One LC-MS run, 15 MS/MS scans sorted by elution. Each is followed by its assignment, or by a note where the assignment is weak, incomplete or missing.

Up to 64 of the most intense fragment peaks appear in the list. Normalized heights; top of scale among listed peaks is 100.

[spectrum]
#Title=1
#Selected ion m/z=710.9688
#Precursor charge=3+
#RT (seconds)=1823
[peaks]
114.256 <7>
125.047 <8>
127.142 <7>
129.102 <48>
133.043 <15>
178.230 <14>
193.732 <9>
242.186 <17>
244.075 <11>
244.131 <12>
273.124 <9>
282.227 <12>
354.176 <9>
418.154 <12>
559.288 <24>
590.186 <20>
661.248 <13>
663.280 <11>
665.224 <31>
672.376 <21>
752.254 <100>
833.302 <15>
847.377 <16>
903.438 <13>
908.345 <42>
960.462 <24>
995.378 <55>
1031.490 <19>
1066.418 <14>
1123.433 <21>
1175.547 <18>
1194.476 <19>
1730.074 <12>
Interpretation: IKDAMIC[Carbamidomethyl]AGASGVSSC[Carbamidomethyl]MGDSGG
How sure: good, 90%
Modified residues: carbamidomethylation on C7 and carbamidomethylation on C16; Neutral mass: 2129.885 Da; Specificity: one end was not made by the enzyme
Annotation:
ion	m/z
b2	242.186
b5	559.288
b6	672.376
b8	903.438
b9	960.462
b10	1031.490
b12	1175.547
imm C(cam)	133.043

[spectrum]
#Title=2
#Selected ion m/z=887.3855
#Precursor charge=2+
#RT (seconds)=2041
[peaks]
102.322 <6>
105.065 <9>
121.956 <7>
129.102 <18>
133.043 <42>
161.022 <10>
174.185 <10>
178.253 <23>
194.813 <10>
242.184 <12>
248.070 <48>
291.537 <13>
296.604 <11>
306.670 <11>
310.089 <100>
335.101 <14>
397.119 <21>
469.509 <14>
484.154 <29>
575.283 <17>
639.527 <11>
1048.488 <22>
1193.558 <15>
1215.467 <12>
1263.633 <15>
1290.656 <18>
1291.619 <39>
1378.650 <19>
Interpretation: IKDAM[Oxidation]IC[Carbamidomethyl]AGASGVSSC[Carbamidomethyl]M
How sure: good, 90%
Modified residues: oxidation on M5, carbamidomethylation on C7 and carbamidomethylation on C16; Neutral mass: 1772.756 Da; Specificity: one end was not made by the enzyme
Annotation:
ion	m/z
y2	310.089
y3	397.119
y4	484.154
b2	242.184
b5	575.283
int(SSC[Carbamidomethyl])	335.101
imm C(cam)	133.043

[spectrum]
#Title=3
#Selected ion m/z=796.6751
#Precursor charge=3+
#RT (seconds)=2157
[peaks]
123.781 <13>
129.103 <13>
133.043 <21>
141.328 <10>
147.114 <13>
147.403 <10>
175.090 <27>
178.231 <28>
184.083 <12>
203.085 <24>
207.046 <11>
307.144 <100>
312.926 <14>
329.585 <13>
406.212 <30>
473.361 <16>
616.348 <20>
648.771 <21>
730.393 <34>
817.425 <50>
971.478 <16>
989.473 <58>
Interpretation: AMIC[Carbamidomethyl]AGASGVSSC[Carbamidomethyl]M[Oxidation]GDSGGPLVC[Carbamidomethyl]K
How sure: good, 85%
Competing matches: AM[Oxidation]IC[Carbamidomethyl]AGASGVSSC[Carbamidomethyl]MGDSGGPLVC[Carbamidomethyl]K (speculative, 5%)
Modified residues: carbamidomethylation on C4, carbamidomethylation on C13, oxidation on M14 and carbamidomethylation on C23; Neutral mass: 2387.003 Da; Specificity: one end was not made by the enzyme
Annotation (first sequence):
ion	m/z
y1	147.114
y2	307.144
y3	406.212
y5	616.348
y7	730.393
y8	817.425
y10	989.473
y12(2+)	648.771
b2	203.085
y1-18	129.103
a2	175.090
imm C(cam)	133.043

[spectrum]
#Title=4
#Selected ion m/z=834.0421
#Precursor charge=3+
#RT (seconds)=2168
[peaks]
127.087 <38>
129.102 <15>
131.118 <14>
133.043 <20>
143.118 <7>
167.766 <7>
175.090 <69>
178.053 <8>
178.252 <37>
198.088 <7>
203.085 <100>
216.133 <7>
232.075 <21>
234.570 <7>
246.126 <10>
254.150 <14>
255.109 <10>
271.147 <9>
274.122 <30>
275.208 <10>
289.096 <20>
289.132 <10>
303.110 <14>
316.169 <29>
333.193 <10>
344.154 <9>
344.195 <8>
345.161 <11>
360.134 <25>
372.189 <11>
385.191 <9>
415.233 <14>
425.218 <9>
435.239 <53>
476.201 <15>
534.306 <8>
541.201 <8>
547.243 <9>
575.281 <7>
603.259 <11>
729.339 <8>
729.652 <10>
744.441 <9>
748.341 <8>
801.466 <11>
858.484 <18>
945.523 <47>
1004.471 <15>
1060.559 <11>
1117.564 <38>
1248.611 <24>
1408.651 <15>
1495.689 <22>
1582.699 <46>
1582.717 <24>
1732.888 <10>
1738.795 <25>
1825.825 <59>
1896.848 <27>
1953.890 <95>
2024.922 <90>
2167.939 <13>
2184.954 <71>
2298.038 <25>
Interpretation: AMIC[Carbamidomethyl]AGASGVSSC[Carbamidomethyl]MGDSGGPLVC[Carbamidomethyl]KK
How sure: firm, 99%
Modified residues: carbamidomethylation on C4, carbamidomethylation on C13 and carbamidomethylation on C23; Neutral mass: 2499.104 Da; Specificity: one end was not made by the enzyme
Annotation:
ion	m/z
y2	275.208
y3	435.239
y4	534.306
y6	744.441
y7	801.466
y8	858.484
y9	945.523
y11	1117.564
y12	1248.611
y13	1408.651
y14(2+)	748.341
y15	1582.699
y17	1738.795
y18	1825.825
y20	1953.890
y21	2024.922
y22	2184.954
y23	2298.038
b2	203.085
b3	316.169
b4	476.201
b5	547.243
y1-18	129.102
y22-17	2167.939
a2	175.090
int(C[Carbamidomethyl]A)	232.075
int(IC[Carbamidomethyl]-28)	246.126
int(IC[Carbamidomethyl])	274.122
int(C[Carbamidomethyl]AG)	289.096
int(C[Carbamidomethyl]K)	289.132
int(IC[Carbamidomethyl]A)	345.161
int(C[Carbamidomethyl]AGA)	360.134
imm C(cam)	133.043

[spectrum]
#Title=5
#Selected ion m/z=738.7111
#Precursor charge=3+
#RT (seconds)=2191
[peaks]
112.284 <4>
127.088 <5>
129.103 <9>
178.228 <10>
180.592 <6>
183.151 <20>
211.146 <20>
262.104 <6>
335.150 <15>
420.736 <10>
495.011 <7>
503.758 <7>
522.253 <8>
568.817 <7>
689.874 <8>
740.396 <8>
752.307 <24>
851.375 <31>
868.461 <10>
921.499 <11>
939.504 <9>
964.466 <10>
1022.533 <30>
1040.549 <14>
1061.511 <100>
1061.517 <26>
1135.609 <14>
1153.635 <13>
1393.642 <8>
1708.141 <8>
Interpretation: TPDK[Carbamidomethyl]LQQATLPIVSNTDC[Carbamidomethyl]R
How sure: speculative, 30%
Competing matches: [Carbamidomethyl]-TPDKLQQATLPIVSNTDC[Carbamidomethyl]R (speculative, 25%); TPD[Carbamidomethyl]KLQQATLPIVSNTDC[Carbamidomethyl]R (speculative, 15%)
Neutral mass: 2213.111 Da
Annotation (first sequence):
ion	m/z
y2	335.150
y6	752.307
y7	851.375
y8	964.466
y9	1061.511
b6	740.396
b7	868.461
b8	939.504
b9	1040.549
b10	1153.635
y9-18(2+)	522.253
b8-18	921.499
b9-18	1022.533
b10-18	1135.609
b10-17(2+)	568.817
int(LP-28)	183.151
int(LP)	211.146

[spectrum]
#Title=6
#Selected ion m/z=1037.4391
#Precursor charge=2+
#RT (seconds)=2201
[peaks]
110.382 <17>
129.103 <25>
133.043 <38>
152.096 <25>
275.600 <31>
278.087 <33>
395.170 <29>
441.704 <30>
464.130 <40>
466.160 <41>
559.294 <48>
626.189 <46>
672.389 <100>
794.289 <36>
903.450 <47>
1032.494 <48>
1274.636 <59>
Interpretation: IKDAMIC[Carbamidomethyl]AGASGVSSC[Carbamidomethyl]MGDSG
How sure: good, 90%
Modified residues: carbamidomethylation on C7 and carbamidomethylation on C16; Neutral mass: 2072.864 Da; Specificity: one end was not made by the enzyme
Annotation:
ion	m/z
y5	466.160
y6	626.189
b5	559.294
b6	672.389
b8	903.450
b13	1274.636
int(C[Carbamidomethyl]MGD)	464.130
imm C(cam)	133.043

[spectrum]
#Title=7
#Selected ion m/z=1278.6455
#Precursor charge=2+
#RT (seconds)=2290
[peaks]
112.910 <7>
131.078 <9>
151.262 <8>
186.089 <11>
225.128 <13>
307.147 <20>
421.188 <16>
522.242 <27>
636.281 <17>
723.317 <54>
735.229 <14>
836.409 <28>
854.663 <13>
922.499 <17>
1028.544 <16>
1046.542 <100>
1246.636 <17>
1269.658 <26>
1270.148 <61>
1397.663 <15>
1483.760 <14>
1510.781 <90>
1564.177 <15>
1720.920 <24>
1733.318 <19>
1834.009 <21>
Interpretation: TNANTPDRLQQASLPLLSNTNC[Carbamidomethyl]K
How sure: good, 90%
Modified residues: carbamidomethylation on C22; Neutral mass: 2555.276 Da; Specificity: one end was not made by the enzyme
Annotation:
ion	m/z
y2	307.147
y3	421.188
y4	522.242
y5	636.281
y6	723.317
y7	836.409
y9	1046.542
y11	1246.636
b14	1510.781
b16	1720.920
b17	1834.009
y9-18	1028.544
precursor-18(2+)	1269.658
precursor-17(2+)	1270.148
int(NA)	186.089

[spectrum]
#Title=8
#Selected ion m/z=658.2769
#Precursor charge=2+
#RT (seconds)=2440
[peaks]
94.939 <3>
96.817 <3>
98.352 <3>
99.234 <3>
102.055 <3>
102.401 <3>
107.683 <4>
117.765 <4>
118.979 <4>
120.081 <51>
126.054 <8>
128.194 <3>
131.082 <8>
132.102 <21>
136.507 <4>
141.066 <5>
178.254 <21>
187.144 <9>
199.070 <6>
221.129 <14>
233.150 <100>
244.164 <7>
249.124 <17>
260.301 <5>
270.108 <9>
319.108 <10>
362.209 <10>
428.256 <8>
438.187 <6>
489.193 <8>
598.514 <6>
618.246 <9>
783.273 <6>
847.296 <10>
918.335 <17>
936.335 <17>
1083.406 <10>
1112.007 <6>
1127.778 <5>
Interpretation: ASENSEC[Carbamidomethyl]SAFTL
How sure: good, 90%
Modified residues: carbamidomethylation on C7; Organism: Bos taurus; Neutral mass: 1314.539 Da; Specificity: one end was not made by the enzyme
Annotation:
ion	m/z
y1	132.102
y2	233.150
b5	489.193
b9	936.335
b10	1083.406
y3-18	362.209
b2-18	141.066
b3-18	270.108
b8-18	847.296
b9-18	918.335
a2	131.082
int(FT-28)	221.129
int(FT)	249.124
int(C[Carbamidomethyl]SA)	319.108
imm E	102.055
imm F	120.081

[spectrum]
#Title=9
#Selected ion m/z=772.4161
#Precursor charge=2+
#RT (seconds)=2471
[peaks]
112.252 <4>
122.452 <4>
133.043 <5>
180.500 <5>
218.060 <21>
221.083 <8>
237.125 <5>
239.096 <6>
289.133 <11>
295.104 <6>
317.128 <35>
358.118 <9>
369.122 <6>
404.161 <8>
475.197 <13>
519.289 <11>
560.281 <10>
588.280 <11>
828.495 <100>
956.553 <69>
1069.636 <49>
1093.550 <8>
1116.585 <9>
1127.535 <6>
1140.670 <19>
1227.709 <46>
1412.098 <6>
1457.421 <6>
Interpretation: C[Carbamidomethyl]GVSAIQPVLSGLSR
How sure: fair, 75%
Neutral mass: 1542.818 Da
Annotation:
ion	m/z
y5	519.289
y8	828.495
y9	956.553
y10	1069.636
y11	1140.670
y12	1227.709
b2	218.060
b3	317.128
b4	404.161
b5	475.197
b6	588.280
a1	133.043
a3	289.133

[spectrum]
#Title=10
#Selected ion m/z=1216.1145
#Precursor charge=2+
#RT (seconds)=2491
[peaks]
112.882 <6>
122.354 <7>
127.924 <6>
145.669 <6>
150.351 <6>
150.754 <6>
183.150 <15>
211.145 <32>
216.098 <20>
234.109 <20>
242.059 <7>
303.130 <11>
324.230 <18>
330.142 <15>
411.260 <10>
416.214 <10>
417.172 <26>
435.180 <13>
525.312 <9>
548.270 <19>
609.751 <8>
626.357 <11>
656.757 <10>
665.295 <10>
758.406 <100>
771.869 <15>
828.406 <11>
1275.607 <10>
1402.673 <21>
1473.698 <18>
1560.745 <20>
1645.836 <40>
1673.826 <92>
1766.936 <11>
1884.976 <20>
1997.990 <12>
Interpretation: YTNANTPDRLQQASLPLLSNTN
How sure: good, 90%
Modified residues: none; Neutral mass: 2430.214 Da; Specificity: one end was not made by the enzyme
Annotation:
ion	m/z
y2	234.109
y4	435.180
y5	548.270
y7	758.406
y16	1766.936
b6	665.295
b12	1402.673
b13	1473.698
b14	1560.745
b15	1673.826
y2-18	216.098
y3-18	330.142
y4-18	417.172
b14-18(2+)	771.869
b15-18(2+)	828.406
a15	1645.836
int(LP-28)	183.150
int(LP)	211.145
int(SNT)	303.130
int(LPL)	324.230
int(SLPL)	411.260
int(LSNT)	416.214

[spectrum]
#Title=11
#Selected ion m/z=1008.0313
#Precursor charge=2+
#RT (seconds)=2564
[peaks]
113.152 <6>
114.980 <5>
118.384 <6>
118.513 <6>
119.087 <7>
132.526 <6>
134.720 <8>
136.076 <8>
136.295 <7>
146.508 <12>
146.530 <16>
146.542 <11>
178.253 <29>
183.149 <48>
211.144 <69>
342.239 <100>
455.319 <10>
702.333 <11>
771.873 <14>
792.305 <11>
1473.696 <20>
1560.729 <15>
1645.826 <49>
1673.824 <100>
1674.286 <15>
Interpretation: YTNANTPDRLQQASLPLL
How sure: tentative, 60%
Neutral mass: 2014.048 Da
Annotation:
ion	m/z
y3	342.239
y4	455.319
b13	1473.696
b14	1560.729
b15	1673.824
b14-18(2+)	771.873
a15	1645.826
int(LP-28)	183.149
int(LP)	211.144
imm Y	136.076

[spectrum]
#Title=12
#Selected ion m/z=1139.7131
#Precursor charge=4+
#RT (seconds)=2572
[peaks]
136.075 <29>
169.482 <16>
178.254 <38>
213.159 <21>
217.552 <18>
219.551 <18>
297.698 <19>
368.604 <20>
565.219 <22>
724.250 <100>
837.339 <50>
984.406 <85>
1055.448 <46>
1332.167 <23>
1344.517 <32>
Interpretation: VLVDNPYTNNYSYSC[Carbamidomethyl]SNNEITC[Carbamidomethyl]SSENNAC[Carbamidomethyl]EAFIC[Carbamidomethyl]NC[Carbamidomethyl]DR picked at isotope +1
How sure: tentative, 55%
Neutral mass: 4554.823 Da (M+1 peak)
Annotation:
ion	m/z
y5	724.250
y6	837.339
y7	984.406
y8	1055.448
y10	1344.517
b2	213.159
imm Y	136.075

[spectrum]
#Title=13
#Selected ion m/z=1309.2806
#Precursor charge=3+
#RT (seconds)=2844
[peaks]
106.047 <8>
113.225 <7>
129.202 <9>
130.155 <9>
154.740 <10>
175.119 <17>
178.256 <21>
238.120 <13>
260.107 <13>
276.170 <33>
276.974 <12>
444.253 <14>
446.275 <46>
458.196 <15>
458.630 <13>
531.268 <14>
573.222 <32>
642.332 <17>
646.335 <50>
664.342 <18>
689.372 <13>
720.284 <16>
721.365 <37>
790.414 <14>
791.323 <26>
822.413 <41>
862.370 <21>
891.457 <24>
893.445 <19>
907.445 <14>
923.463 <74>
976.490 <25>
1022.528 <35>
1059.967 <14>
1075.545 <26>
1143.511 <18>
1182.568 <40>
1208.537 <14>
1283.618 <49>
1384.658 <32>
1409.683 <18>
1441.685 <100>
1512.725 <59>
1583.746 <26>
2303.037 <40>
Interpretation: LSTAASFSQTVSAVC[Carbamidomethyl]LPSASDDFAAGTTC[Carbamidomethyl]VTTGW[Dioxidation]GLTR
How sure: good, 90%
Modified residues: carbamidomethylation on C15, carbamidomethylation on C29 and dioxidation on W34; Neutral mass: 3924.820 Da
Annotation:
ion	m/z
y1	175.119
y2	276.170
y4	446.275
y5	664.342
y6	721.365
y7	822.413
y8	923.463
y9	1022.528
y10	1182.568
y11	1283.618
y12	1384.658
y13	1441.685
y14	1512.725
y15	1583.746
y20(2+)	1059.967
y22	2303.037
y23(2+)	1208.537
b5	444.253
b6	531.268
b9	893.445
y5-18	646.335
y22-17(2+)	1143.511
b10-18	976.490
b11-18	1075.545
int(VC[Carbamidomethyl])	260.107
int(PSASDD)	573.222

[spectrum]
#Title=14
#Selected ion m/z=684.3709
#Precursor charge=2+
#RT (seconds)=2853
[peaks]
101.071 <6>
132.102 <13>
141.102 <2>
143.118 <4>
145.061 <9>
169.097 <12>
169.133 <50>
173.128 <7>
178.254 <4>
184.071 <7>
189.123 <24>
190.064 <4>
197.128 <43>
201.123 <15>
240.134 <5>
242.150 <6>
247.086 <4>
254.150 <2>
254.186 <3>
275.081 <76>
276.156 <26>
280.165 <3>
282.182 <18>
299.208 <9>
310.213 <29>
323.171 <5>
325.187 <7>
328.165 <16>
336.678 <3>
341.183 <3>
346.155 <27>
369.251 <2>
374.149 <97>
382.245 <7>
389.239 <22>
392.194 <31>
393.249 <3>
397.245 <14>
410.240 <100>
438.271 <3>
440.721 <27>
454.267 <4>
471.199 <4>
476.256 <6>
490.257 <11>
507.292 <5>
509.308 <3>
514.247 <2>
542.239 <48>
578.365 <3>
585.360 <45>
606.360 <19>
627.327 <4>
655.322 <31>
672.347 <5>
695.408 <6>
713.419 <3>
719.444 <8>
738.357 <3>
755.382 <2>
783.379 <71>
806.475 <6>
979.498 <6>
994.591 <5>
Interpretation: GC[Carbamidomethyl]GVPAIQPVLSGL
How sure: firm, 99%
Modified residues: carbamidomethylation on C2; Neutral mass: 1366.727 Da; Specificity: one end was not made by the enzyme
Annotation:
ion	m/z
y1	132.102
y2	189.123
y3	276.156
y4	389.239
y6	585.360
y7	713.419
y10	994.591
b3	275.081
b4	374.149
b5	471.199
b6	542.239
b7	655.322
b8	783.379
b10	979.498
y7-18	695.408
a2	190.064
a3	247.086
a4	346.155
a6	514.247
a7	627.327
a8	755.382
int(PA-28)	141.102
int(SG)	145.061
int(PA)	169.097
int(VP-28)	169.133
int(LS-28)	173.128
int(VP)	197.128
int(LS)	201.123
int(IQ)	242.150
int(GVP)	254.150
int(PAI)	282.182
int(PVL)	310.213
int(QPV)	325.187
int(PVLS)	397.245
int(PAIQ)	410.240
int(IQPV)	438.271
int(PVLSG)	454.267
int(PAIQP)	507.292
int(PAIQPV)	606.360
imm Q	101.071

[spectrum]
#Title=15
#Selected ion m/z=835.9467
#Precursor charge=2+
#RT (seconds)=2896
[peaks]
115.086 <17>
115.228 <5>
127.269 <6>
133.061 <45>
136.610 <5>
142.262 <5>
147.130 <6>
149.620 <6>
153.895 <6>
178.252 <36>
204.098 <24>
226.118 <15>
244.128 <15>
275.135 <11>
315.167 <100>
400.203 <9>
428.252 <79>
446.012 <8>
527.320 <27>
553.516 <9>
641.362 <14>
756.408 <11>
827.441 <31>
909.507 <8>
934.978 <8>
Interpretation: [Carbamyl]-VTALVNWVQQTLAAN
How sure: good, 90%
Modified residues: carbamylation on the N-terminus; Neutral mass: 1669.879 Da
Annotation:
ion	m/z
y1	133.061
y2	204.098
y3	275.135
b2	244.128
b3	315.167
b4	428.252
b5	527.320
b6	641.362
b7	827.441
b2-18	226.118
a1	115.086

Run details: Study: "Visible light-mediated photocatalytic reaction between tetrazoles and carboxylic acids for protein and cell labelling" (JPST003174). Proteolysis: trypsin. Fragmentation: HCD.